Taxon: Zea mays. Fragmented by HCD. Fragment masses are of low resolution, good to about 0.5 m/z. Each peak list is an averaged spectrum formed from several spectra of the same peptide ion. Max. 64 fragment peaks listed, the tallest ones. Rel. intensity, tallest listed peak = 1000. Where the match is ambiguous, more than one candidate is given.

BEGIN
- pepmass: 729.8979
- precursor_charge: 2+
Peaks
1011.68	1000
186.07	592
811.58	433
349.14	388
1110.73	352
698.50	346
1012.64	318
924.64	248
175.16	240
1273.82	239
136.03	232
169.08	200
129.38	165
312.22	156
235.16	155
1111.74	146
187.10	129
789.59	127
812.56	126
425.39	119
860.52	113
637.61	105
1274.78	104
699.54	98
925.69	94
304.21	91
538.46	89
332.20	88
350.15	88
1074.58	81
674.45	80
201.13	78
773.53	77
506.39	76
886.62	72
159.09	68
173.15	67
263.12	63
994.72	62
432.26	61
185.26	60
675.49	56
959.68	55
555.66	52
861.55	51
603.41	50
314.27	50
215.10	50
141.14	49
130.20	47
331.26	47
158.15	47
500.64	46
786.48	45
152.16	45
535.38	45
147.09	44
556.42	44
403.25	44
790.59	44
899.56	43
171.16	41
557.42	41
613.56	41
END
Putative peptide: GQYVSLLC[Carbamidomethyl]LLHR (99%)
Formula: C65H107N19O17S
Calculated monoisotopic mass: 1457.7813 Da
Stretches of unproven order: G1-Q2
Peak assignments: 175.16 -> y1 | 312.22 -> y2 | 425.39 -> y3 | 538.46 -> y4 | 698.50 -> y5 | 811.58 -> y6 | 924.64 -> y7 | 1011.68 -> y8 | 506.39 -> y8^2 | 1110.73 -> y9 | 1273.82 -> y10 | 637.61 -> y10^2 | 186.07 -> b2 | 349.14 -> b3 | 535.38 -> b5 | 994.72 -> y8-NH3 | 169.08 -> b2-NH3 | 331.26 -> b3-H2O | 332.20 -> b3-NH3 | 136.03 -> Imm-Y | 350.15 -> b3 M+1 | 699.54 -> y5 M+1 | 812.56 -> y6 M+1 | 925.69 -> y7 M+1 | 1012.64 -> y8 M+1 | 1111.74 -> y9 M+1 | 1274.78 -> y10 M+1